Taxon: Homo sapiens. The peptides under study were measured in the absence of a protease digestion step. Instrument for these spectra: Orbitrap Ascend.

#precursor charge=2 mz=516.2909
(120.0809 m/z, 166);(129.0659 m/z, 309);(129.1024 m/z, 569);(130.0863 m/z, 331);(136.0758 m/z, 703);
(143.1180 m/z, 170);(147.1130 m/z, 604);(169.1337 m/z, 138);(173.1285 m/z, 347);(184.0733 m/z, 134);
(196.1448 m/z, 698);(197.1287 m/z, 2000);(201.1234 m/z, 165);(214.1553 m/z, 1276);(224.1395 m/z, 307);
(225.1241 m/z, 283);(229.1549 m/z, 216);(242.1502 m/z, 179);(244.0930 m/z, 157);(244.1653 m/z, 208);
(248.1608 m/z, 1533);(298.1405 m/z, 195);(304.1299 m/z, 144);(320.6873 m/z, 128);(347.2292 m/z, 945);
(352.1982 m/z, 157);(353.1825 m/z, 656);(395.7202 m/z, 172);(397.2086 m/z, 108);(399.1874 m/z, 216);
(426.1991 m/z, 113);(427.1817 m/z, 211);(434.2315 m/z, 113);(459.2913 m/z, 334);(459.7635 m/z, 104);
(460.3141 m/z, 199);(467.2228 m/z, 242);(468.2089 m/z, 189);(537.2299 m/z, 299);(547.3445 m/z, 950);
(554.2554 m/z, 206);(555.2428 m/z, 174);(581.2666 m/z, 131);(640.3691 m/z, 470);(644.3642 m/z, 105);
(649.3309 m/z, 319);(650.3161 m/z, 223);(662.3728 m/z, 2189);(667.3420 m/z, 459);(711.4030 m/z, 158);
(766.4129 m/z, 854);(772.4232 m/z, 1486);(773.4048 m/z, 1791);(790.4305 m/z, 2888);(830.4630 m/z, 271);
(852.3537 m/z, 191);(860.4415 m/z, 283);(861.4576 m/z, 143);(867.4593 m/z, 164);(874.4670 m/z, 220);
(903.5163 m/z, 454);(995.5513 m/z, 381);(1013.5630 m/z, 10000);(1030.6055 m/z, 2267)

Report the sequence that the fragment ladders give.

The precursor has m/z 516.2909 and charge 2+, which gives a neutral mass of 1030.567 Da.

From the C-terminus, the y series, with water plus one proton (19.018) as its origin:
y1 147.1130: +128.0952 = K
y2 248.1608: +101.0478 = T
y3 347.2292: +99.0684 = V
y4 460.3141: +113.0849 = L/I
y5 547.3445: +87.0304 = S
y6 662.3728: +115.0283 = D
y7 790.4305: +128.0577 = Q
y8 903.5163: +113.0858 = L/I
Difference between MH+ and the last y ion: 128.06 = Q

Matched to QIQDSIVTK, 1030.566 Da calc. The ladders do not distinguish L from I.

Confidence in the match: 99%
Ion assignments:
147.1130	y1
248.1608	y2
347.2292	y3
460.3141	y4
547.3445	y5
662.3728	y6
790.4305	y7
395.7202	y7^2
903.5163	y8
242.1502	b2
129.1024	y1-H2O
130.0863	y1-NH3
644.3642	y6-H2O
772.4232	y7-H2O
773.4048	y7-NH3
224.1395	b2-H2O
225.1241	b2-NH3
352.1982	b3-H2O
353.1825	b3-NH3
467.2228	b4-H2O
468.2089	b4-NH3
554.2554	b5-H2O
555.2428	b5-NH3
667.3420	b6-H2O
766.4129	b7-H2O
867.4593	b8-H2O
214.1553	a2
173.1285	internal-SI-CO
201.1234	internal-SI
244.0930	internal-QD